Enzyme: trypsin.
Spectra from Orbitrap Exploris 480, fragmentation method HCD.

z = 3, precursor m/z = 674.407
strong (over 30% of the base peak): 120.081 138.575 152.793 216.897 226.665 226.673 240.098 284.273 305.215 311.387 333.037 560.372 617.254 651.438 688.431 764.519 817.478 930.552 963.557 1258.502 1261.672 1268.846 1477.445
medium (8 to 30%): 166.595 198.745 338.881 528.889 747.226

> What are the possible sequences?
[TMTpro]-GVVQELQQAISK[TMTpro]L, 0.99

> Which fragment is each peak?
305.215 -> cleaved tag, 560.372 -> b3, 651.438 -> y3, 688.431 -> b4, 764.519 -> y4, 817.478 -> b5, 930.552 -> b6

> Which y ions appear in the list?
y3 and y4.

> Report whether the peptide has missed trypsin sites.
Total missed: 1 (after K12).

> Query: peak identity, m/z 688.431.
The ion b4 accounts for m/z 688.431: the first 4 residues (GVVQ), charge 1+.